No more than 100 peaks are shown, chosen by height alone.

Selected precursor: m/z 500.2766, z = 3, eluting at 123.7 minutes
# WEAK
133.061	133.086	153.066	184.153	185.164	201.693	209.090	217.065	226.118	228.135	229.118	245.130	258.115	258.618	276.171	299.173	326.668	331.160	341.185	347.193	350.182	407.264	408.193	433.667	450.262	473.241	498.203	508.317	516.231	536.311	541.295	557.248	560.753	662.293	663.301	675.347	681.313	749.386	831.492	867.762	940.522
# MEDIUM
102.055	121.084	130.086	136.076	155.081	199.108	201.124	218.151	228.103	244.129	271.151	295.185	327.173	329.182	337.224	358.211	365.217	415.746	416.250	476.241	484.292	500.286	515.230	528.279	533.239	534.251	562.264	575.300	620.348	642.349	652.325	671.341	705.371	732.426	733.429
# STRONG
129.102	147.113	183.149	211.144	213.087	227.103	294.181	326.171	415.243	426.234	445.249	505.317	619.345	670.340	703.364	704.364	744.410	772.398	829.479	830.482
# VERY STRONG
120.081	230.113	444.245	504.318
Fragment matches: y1+ 147.11; y2+ 294.18; y3+ 407.26; y4+ 504.32; y5+ 619.35; y6+ 732.43; y7+ 829.48; y7++ 415.24; b2+ 244.13; b3+ 331.16; b4+ 444.25; b5+ 541.30; b5++ 271.15; b6+ 670.34; y1-H2O+ 129.10; y1-NH3+ 130.09; y2-H2O+ 276.17; b2-H2O+ 226.12; b2-NH3+ 227.10; b4-H2O+ 426.23; b6-H2O+ 652.33; b6-H2O++ 326.67; b7-H2O+ 749.39; a4+ 416.25; a6+ 642.35; internal IP-CO 183.15; internal SI 201.12; internal IP 211.14; internal DP 213.09; internal ID 229.12; internal PID 326.17; internal PLF 358.21; internal DPLF 473.24; imm E 102.06; imm F 120.08; imm F 13C 121.08; internal IP-CO 13C 184.15; b2+ 13C 245.13; y2+ 13C 295.19; internal PID 13C 327.17; y7++ 13C 415.75; b4+ 13C 445.25; y4+ 13C 505.32; y5+ 13C 620.35; b6+ 13C 671.34; y6+ 13C 733.43; y7+ 13C 830.48; y7+ 13C2 831.49
Candidates, best first: {"KN(+0.98)SIPEPIDPLFK": "very high, 99%"}
PTMs: deamidation on N2
Formula: C70H111N15O21
Calculated monoisotopic mass: 1497.8079 Da
Intensity explained: 65%
Backbone bonds with an ion: 11 of 12
Neutral mass: 1497.808 Da
Order not fixed by the main ion series: K1-N2

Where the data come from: The sample originates from Homo sapiens. Experimental condition: method: Q Exactive, LC-MS/MS. The protease used was trypsin. The data were collected using HCD fragmentation.